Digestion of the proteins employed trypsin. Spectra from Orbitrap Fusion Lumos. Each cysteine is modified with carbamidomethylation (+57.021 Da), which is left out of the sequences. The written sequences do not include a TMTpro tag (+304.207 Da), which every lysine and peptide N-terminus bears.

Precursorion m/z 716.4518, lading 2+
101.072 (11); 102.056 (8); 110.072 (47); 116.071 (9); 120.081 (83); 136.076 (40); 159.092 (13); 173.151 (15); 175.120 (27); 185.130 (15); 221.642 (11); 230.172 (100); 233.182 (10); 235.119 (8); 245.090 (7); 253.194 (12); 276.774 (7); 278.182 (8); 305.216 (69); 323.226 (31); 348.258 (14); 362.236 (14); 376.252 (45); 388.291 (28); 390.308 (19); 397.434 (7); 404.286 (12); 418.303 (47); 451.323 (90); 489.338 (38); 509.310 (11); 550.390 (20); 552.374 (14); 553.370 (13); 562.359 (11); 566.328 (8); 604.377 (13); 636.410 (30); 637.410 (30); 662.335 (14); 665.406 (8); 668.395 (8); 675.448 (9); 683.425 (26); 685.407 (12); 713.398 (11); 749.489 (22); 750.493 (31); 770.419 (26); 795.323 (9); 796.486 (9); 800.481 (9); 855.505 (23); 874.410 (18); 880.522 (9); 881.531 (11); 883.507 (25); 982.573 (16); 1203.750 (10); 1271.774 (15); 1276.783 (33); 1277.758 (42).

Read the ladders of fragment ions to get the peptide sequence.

A precursor at m/z 716.4518 with charge 2+ means a neutral mass of 1430.889 Da.

y series, read from the C-terminus, beginning at water plus a proton (19.018):
y1 451.323: +432.305 = K(+304.21)
y2 552.374: +101.051 = T
y4 796.486: +244.112 = maybe F + P, or L/I + M; order not shown
MH+ - last y ion: 635.41 = a gap that this step does not resolve

b ions: N-terminus first, starting mass one proton (1.007):
b1 376.252: +375.245 = A with the terminal +304.21
b2 489.338: +113.086 = L/I
b3 636.410: +147.072 = F
b4 749.489: +113.079 = L/I
b5 880.522: +131.033 = M
Final b -> MH+ less water: 533.36 = maybe K(+304.21) + T; order not shown

The spectrum is assigned to ALFLMTK, calculated mass 1430.882 Da. Note that the steps do not separate L from I.

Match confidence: 0.98
Annotated peaks:
m/z 451.323: y1
m/z 552.374: y2
m/z 796.486: y4
m/z 376.252: b1
m/z 489.338: b2
m/z 636.410: b3
m/z 749.489: b4
m/z 880.522: b5
m/z 665.406: y3-H2O
m/z 348.258: a1
m/z 120.081: imm(F)
m/z 305.216: cleaved tag
Probable second peptide in the scan: GFGFGLVK (2+), giving b2 509.310, y2 550.390, b3 566.328, b4 713.398, b5 770.419, b6 883.507, b7 982.573